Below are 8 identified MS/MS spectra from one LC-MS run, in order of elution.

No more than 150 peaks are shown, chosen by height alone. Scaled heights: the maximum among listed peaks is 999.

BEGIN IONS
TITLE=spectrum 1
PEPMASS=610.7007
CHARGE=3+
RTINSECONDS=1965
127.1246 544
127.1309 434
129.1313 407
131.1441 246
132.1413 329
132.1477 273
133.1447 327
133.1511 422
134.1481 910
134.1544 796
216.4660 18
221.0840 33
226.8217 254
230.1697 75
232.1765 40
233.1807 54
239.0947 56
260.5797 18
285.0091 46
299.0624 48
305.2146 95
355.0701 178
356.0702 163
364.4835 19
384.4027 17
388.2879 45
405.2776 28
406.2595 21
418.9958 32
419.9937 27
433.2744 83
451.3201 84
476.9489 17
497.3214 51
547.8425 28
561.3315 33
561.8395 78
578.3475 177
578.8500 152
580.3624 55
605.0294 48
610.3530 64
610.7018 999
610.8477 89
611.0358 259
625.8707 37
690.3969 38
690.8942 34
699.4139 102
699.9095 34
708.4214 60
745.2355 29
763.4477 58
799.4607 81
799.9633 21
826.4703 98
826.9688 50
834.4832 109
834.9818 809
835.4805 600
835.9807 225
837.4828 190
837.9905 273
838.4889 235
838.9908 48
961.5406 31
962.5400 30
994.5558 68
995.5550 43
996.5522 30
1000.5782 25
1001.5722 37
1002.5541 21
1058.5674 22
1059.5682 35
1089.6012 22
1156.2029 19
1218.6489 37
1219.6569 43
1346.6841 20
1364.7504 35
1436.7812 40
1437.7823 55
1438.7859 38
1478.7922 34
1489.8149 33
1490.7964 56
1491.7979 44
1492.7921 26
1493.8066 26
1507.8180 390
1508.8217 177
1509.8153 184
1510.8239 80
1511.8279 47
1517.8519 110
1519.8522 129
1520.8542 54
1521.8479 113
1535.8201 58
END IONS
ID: (+304.21)-QQK(+304.21)EQEK(+304.21), good
Modified residues: a TMTpro tag on the N-terminus, a TMTpro tag on K3 and a TMTpro tag on K7; Explained intensity: 50%; Bonds covered: 6 of 6; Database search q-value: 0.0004; Species: Bdellovibrio bacteriovorus; Order not fixed by the main ion series: none
Peaks accounted for: 610.7018 -> parent+++, 134.1481 -> reporter, 134.1544 -> reporter, 127.1246 -> reporter, 127.1309 -> reporter, 133.1511 -> reporter, 129.1313 -> reporter, 132.1413 -> reporter, 133.1447 -> reporter, 132.1477 -> reporter, 611.0358 -> parent+++ isotope, 131.1441 -> reporter, 699.4139 -> y6++, 305.2146 -> intact tag, 451.3201 -> y1, 433.2744 -> b1, 561.8395 -> b4++, 708.4214 -> y3, 580.3624 -> y2, 497.3214 -> b3++, 605.0294 -> parent-NH3+++, 690.3969 -> b6++, 625.8707 -> b5++, 690.8942 -> b6++ isotope, 699.9095 -> y6++ isotope, 561.3315 -> b2, 405.2776 -> a1

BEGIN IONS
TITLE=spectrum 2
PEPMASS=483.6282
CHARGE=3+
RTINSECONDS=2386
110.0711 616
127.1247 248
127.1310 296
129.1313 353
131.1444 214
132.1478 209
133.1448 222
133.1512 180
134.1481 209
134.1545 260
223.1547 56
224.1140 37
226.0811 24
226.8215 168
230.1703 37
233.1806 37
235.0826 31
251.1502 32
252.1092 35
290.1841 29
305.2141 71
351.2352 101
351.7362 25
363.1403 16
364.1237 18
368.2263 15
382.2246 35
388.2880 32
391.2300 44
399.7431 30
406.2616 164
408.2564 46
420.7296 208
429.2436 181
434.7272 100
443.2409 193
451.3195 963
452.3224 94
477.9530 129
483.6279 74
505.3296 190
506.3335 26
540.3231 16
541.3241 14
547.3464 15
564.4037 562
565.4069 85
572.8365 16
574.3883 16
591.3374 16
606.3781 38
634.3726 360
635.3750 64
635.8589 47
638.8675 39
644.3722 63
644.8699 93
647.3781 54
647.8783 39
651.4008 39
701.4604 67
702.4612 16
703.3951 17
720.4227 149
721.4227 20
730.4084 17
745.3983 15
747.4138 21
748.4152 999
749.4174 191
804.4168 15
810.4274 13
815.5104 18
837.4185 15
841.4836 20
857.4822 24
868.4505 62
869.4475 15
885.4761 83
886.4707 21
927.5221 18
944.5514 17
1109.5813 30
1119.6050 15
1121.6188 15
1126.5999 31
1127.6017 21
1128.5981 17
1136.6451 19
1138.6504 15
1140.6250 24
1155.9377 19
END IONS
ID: (+304.21)-TVENHIK(+304.21), firm
Modified residues: a TMTpro tag on the N-terminus and a TMTpro tag on K7; Explained intensity: 83%; Bonds covered: 6 of 6; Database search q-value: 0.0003; Species: Bdellovibrio bacteriovorus; Order not fixed by the main ion series: none
Peaks accounted for: 748.4152 -> b4, 451.3195 -> y1, 110.0711 -> imm. H, 564.4037 -> y2, 634.3726 -> b3, 129.1313 -> reporter, 127.1310 -> reporter, 134.1545 -> reporter, 127.1247 -> reporter, 133.1448 -> reporter, 131.1444 -> reporter, 132.1478 -> reporter, 134.1481 -> reporter, 443.2409 -> b5++, 749.4174 -> b4 isotope, 505.3296 -> b2, 133.1512 -> reporter, 406.2616 -> b1, 720.4227 -> a4, 477.9530 -> parent-NH3+++, 351.2352 -> y3++, 434.7272 -> b5-NH3++, 452.3224 -> y1 isotope, 565.4069 -> y2 isotope, 885.4761 -> b5, 483.6279 -> parent+++, 305.2141 -> intact tag, 701.4604 -> y3, 635.3750 -> b3 isotope, 868.4505 -> b5-NH3, 223.1547 -> int HI-CO, 408.2564 -> y4++, 606.3781 -> a3, 224.1140 -> int NH-CO, 252.1092 -> int NH, 251.1502 -> int HI, 399.7431 -> y4-NH3++, 506.3335 -> b2 isotope, 351.7362 -> y3++ isotope, 857.4822 -> a5, 721.4227 -> a4 isotope, 927.5221 -> y5-NH3, 815.5104 -> y4, 730.4084 -> b4-H2O, 944.5514 -> y5, 702.4612 -> y3 isotope, 869.4475 -> b5-NH3 isotope

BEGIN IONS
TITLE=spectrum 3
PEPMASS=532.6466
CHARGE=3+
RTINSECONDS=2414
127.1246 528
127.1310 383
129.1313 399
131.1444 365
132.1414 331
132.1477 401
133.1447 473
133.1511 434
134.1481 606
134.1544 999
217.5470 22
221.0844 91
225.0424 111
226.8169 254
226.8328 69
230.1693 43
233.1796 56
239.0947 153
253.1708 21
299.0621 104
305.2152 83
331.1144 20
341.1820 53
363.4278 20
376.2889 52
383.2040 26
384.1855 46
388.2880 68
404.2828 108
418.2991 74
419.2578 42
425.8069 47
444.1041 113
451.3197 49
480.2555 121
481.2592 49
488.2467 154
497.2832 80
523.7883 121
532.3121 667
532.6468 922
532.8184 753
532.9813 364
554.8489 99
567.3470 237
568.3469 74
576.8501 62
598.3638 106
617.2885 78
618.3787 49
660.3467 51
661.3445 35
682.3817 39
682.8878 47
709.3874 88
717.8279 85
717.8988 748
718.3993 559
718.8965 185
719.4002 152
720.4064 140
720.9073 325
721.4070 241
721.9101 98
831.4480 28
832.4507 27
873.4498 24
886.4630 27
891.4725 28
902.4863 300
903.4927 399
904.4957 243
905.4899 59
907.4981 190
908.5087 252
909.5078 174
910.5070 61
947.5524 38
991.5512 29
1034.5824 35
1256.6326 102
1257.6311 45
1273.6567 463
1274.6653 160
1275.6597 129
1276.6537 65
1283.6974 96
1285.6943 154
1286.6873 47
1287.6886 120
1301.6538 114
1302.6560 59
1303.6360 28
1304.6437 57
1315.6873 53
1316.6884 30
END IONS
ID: (+304.21)-LK(+304.21)EESPER, good
Modified residues: a TMTpro tag on the N-terminus and a TMTpro tag on K2; Explained intensity: 41%; Bonds covered: 5 of 7; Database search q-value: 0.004; Species: Bdellovibrio bacteriovorus; Order not fixed by the main ion series: P6-R8
Peaks accounted for: 134.1544 -> reporter, 532.6468 -> parent+++, 134.1481 -> reporter, 127.1246 -> reporter, 133.1447 -> reporter, 133.1511 -> reporter, 132.1477 -> reporter, 129.1313 -> reporter, 127.1310 -> reporter, 131.1444 -> reporter, 532.9813 -> parent+++ isotope, 132.1414 -> reporter, 488.2467 -> y4, 598.3638 -> b5++, 554.8489 -> b4++, 305.2152 -> intact tag, 617.2885 -> y5, 418.2991 -> b1, 425.8069 -> b2++, 384.1855 -> y3-NH3, 383.2040 -> y3-H2O

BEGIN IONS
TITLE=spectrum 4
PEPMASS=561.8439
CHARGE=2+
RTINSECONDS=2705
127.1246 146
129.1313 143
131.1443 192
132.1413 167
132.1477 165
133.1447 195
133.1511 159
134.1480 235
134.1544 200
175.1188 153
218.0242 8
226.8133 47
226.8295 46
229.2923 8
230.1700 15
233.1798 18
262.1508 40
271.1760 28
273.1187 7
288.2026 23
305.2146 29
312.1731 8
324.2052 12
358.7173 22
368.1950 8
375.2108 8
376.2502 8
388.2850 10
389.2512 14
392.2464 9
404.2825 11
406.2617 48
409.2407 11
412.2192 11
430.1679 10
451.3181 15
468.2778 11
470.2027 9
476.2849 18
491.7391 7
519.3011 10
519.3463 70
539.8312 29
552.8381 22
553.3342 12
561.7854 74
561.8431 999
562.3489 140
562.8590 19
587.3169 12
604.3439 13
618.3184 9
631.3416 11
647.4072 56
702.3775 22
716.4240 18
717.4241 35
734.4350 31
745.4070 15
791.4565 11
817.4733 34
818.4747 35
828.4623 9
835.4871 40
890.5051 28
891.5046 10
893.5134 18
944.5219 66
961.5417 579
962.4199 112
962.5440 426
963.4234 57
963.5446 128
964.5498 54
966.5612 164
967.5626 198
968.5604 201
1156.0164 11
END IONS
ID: (+304.21)-TIQSTLR, firm
Modified residues: a TMTpro tag on the N-terminus; Explained intensity: 57%; Bonds covered: 6 of 6; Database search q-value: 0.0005; Species: Bdellovibrio bacteriovorus; Order not fixed by the main ion series: none
Peaks accounted for: 561.8431 -> parent++, 134.1480 -> reporter, 134.1544 -> reporter, 133.1447 -> reporter, 131.1443 -> reporter, 132.1413 -> reporter, 132.1477 -> reporter, 133.1511 -> reporter, 175.1188 -> y1, 127.1246 -> reporter, 129.1313 -> reporter, 562.3489 -> parent++ isotope, 519.3463 -> b2, 647.4072 -> b3, 406.2617 -> b1, 835.4871 -> b5, 717.4241 -> y6, 818.4747 -> b5-H2O isotope, 817.4733 -> b5-H2O, 734.4350 -> b4, 305.2146 -> intact tag, 271.1760 -> y2-NH3, 288.2026 -> y2, 552.8381 -> parent-H2O++, 476.2849 -> y4, 716.4240 -> b4-H2O, 389.2512 -> y3, 604.3439 -> y5, 587.3169 -> y5-NH3

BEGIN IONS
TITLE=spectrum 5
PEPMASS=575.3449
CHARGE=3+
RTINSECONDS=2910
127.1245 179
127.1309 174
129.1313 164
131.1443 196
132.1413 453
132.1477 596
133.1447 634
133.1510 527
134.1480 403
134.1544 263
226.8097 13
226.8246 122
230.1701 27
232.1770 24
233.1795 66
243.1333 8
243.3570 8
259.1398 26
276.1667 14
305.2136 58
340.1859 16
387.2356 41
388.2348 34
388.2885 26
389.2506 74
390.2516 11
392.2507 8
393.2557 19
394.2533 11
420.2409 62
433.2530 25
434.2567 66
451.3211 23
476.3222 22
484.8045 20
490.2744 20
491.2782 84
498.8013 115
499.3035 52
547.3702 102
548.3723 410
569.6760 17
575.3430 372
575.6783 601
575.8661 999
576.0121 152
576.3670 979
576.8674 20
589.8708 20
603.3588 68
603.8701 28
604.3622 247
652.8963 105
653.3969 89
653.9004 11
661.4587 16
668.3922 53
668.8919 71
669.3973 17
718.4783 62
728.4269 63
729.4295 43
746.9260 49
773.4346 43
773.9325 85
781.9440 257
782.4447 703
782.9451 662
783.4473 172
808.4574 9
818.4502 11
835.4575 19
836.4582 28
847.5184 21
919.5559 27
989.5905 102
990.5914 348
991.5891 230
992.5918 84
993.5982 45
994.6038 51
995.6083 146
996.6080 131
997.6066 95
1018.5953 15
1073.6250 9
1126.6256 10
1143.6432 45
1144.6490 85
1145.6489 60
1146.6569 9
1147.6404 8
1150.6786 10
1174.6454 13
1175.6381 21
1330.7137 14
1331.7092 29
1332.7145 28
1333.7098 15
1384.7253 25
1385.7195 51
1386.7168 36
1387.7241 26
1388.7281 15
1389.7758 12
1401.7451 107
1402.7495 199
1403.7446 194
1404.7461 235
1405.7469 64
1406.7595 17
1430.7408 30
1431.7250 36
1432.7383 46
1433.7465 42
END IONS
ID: (+304.21)-DGSK(+304.21)PIEITR, good
Modified residues: a TMTpro tag on the N-terminus and a TMTpro tag on K4; Explained intensity: 40%; Bonds covered: 5 of 9; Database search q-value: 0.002; Species: Bdellovibrio bacteriovorus; Order not fixed by the main ion series: G2-K4, P5-I6, T9-R10
Peaks accounted for: 133.1447 -> reporter, 575.6783 -> parent+++ isotope, 132.1477 -> reporter, 133.1510 -> reporter, 132.1413 -> reporter, 134.1480 -> reporter, 575.3430 -> parent+++, 134.1544 -> reporter, 131.1443 -> reporter, 127.1245 -> reporter, 127.1309 -> reporter, 129.1313 -> reporter, 576.0121 -> parent+++ 2nd isotope, 498.8013 -> b4++, 652.8963 -> y9++, 653.3969 -> y9++ isotope, 389.2506 -> y3, 668.8919 -> b7++ isotope, 728.4269 -> y6, 420.2409 -> b1, 305.2136 -> intact tag, 668.3922 -> b7++, 499.3035 -> b4++ isotope, 729.4295 -> y6 isotope, 603.8701 -> b6++, 259.1398 -> y2-NH3, 669.3973 -> b7++ 2nd isotope, 276.1667 -> y2, 390.2516 -> y3 isotope, 653.9004 -> y9++ 2nd isotope, 392.2507 -> a1

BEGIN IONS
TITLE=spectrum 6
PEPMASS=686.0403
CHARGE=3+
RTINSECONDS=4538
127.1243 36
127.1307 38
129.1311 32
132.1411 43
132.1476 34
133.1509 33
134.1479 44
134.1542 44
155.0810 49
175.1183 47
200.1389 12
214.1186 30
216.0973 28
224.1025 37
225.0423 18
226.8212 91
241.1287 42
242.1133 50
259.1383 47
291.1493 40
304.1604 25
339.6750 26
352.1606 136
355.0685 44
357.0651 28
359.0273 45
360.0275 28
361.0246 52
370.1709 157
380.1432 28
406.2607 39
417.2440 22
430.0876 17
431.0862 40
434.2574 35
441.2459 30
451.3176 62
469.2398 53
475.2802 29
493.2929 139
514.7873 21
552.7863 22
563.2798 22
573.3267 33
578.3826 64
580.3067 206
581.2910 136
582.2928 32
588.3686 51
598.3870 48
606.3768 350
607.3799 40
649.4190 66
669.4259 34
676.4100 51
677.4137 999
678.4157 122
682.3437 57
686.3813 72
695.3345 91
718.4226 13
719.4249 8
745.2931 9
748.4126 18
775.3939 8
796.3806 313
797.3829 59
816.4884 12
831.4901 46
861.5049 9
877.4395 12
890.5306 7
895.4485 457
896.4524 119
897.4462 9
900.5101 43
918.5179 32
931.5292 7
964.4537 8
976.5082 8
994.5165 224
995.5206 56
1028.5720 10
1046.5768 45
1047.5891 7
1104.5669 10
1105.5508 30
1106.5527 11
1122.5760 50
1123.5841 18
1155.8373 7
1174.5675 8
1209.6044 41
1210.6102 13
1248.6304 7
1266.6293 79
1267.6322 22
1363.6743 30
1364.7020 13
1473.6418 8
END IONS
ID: (+304.21)-EM(+15.99)PPPPGVDFAFK(+304.21), good
Modified residues: a TMTpro tag on the N-terminus, oxidation on M2 and a TMTpro tag on K13; Explained intensity: 12%; Bonds covered: 8 of 12; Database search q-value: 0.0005; Species: Bdellovibrio bacteriovorus; Order not fixed by the main ion series: P5-V8
Peaks accounted for: 581.2910 -> b2, 451.3176 -> y1, 598.3870 -> y2, 134.1479 -> reporter, 134.1542 -> reporter, 132.1411 -> reporter, 406.2607 -> a1, 127.1307 -> reporter, 127.1243 -> reporter, 434.2574 -> b1, 132.1476 -> reporter, 669.4259 -> y3, 133.1509 -> reporter, 582.2928 -> b2 isotope, 129.1311 -> reporter, 563.2798 -> b2-H2O, 816.4884 -> y4, 775.3939 -> b4, 931.5292 -> y5

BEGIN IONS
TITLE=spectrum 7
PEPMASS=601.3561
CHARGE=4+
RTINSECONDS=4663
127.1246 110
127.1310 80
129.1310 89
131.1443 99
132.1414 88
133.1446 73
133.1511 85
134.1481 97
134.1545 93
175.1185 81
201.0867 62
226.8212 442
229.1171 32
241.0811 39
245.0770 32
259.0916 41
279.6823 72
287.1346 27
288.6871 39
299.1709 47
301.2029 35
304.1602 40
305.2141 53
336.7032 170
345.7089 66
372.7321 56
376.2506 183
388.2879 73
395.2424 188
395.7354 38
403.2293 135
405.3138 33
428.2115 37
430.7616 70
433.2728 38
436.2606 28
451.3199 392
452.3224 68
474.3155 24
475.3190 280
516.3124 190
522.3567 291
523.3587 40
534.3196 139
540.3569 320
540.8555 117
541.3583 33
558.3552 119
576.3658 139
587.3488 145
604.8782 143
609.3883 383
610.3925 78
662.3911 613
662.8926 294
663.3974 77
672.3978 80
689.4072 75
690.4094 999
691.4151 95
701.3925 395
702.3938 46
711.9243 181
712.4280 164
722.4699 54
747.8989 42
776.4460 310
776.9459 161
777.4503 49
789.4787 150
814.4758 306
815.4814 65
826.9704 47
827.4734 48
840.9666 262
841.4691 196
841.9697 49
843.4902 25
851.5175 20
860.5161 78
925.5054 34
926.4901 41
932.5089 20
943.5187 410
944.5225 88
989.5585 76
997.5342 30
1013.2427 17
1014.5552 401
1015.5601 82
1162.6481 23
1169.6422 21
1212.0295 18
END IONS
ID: (+304.21)-AGTLK(+304.21)EDVEELSAK(+304.21), firm
Modified residues: a TMTpro tag on the N-terminus, a TMTpro tag on K5 and a TMTpro tag on K14; Explained intensity: 48%; Bonds covered: 12 of 13; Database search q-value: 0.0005; Species: Bdellovibrio bacteriovorus; Order not fixed by the main ion series: L4-K5
Peaks accounted for: 662.3911 -> b7++, 451.3199 -> y1, 609.3883 -> y3, 540.3569 -> b5++, 776.4460 -> b9++, 662.8926 -> b7++ isotope, 522.3567 -> y2, 840.9666 -> b10++, 841.4691 -> b10++ isotope, 516.3124 -> b3-H2O, 376.2506 -> b1, 711.9243 -> b8++, 712.4280 -> b8++ isotope, 776.9459 -> b9++ isotope, 604.8782 -> b6++, 534.3196 -> b3, 540.8555 -> b5++ isotope, 127.1246 -> reporter, 131.1443 -> reporter, 134.1481 -> reporter, 134.1545 -> reporter, 129.1310 -> reporter, 132.1414 -> reporter, 133.1511 -> reporter, 127.1310 -> reporter, 610.3925 -> y3 isotope, 663.3974 -> b7++ 2nd isotope, 133.1446 -> reporter, 452.3224 -> y1 isotope, 722.4699 -> y4, 305.2141 -> intact tag, 841.9697 -> b10++ 2nd isotope, 777.4503 -> b9++ 2nd isotope, 523.3587 -> y2 isotope, 433.2728 -> b2, 541.3583 -> b5++ 2nd isotope, 851.5175 -> y5, 932.5089 -> b12-NH3++
Probably mixed in: (+304.21)-AVTNVAELNALVER (3+), giving 175.1185 -> y1, 304.1602 -> y2, 403.2293 -> y3, 475.3190 -> b2, 576.3658 -> b3, 587.3488 -> y5, 690.4094 -> b4, 701.3925 -> y6, 789.4787 -> b5, 814.4758 -> y7, 860.5161 -> b6, 943.5187 -> y8, 989.5585 -> b7, 1014.5552 -> y9

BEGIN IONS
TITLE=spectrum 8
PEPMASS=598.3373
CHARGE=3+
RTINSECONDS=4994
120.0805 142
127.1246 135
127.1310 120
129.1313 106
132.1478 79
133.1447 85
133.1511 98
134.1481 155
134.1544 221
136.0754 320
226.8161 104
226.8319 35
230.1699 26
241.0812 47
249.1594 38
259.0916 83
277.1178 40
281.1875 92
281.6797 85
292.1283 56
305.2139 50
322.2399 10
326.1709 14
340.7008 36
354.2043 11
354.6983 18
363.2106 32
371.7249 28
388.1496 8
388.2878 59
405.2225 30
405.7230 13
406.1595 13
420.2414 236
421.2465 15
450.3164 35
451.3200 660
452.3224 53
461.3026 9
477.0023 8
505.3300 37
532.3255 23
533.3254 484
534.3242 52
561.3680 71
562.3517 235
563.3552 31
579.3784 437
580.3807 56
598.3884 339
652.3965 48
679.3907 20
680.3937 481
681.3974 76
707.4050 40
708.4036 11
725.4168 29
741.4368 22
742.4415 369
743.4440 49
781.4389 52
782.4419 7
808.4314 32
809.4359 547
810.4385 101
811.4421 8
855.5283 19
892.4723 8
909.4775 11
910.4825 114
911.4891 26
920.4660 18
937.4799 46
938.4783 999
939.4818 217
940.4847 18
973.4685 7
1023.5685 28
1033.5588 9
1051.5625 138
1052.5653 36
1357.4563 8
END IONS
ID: (+304.21)-DIFEEIYQK(+304.21), firm
Modified residues: a TMTpro tag on the N-terminus and a TMTpro tag on K9; Explained intensity: 87%; Bonds covered: 8 of 8; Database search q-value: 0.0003; Species: Bdellovibrio bacteriovorus; Order not fixed by the main ion series: none
Peaks accounted for: 938.4783 -> b5, 451.3200 -> y1, 809.4359 -> b4, 533.3254 -> b2, 680.3937 -> b3, 579.3784 -> y2, 742.4415 -> y3, 136.0754 -> imm. Y, 420.2414 -> b1, 562.3517 -> y2-NH3, 134.1544 -> reporter, 939.4818 -> b5 isotope, 134.1481 -> reporter, 120.0805 -> imm. F, 1051.5625 -> b6, 127.1246 -> reporter, 127.1310 -> reporter, 910.4825 -> a5, 129.1313 -> reporter, 810.4385 -> b4 isotope, 133.1511 -> reporter, 281.6797 -> y2-NH3++, 133.1447 -> reporter, 259.0916 -> int EE, 132.1478 -> reporter, 681.3974 -> b3 isotope, 561.3680 -> y2-H2O, 292.1283 -> int YQ, 580.3807 -> y2 isotope, 452.3224 -> y1 isotope, 781.4389 -> a4, 534.3242 -> b2 isotope, 305.2139 -> intact tag, 743.4440 -> y3 isotope, 652.3965 -> a3, 241.0812 -> int EE-H2O, 277.1178 -> int FE, 505.3300 -> a2, 1052.5653 -> b6 isotope, 363.2106 -> y3-NH3++, 563.3552 -> y2-NH3 isotope, 725.4168 -> y3-NH3, 371.7249 -> y3++, 1023.5685 -> a6, 911.4891 -> a5 isotope, 855.5283 -> y4, 920.4660 -> b5-H2O, 940.4847 -> b5 2nd isotope, 421.2465 -> b1 isotope, 406.1595 -> int FEE, 1033.5588 -> b6-H2O, 388.1496 -> int FEE-H2O, 811.4421 -> b4 2nd isotope, 782.4419 -> a4 isotope

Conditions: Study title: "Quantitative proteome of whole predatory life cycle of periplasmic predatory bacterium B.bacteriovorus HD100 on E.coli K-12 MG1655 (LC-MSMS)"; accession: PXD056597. Sample: Bdellovibrio bacteriovorus HD100. Cell pellets boiled in SDS/DTT, SP3 cleanup, trypsin digestion, TMTpro 18-plex labelling with pooled reference, high-pH reversed-phase prefractionation into 9 pools, nano-LC C18 DDA on Orbitrap with HCD. The sample: strain: HD100 and K-12 MG1655; material: cell pellet; genotype: wild type; medium: Ca/HEPES buffer. The enzyme used for digestion was trypsin. For these measurements the instrument was Orbitrap Fusion Lumos.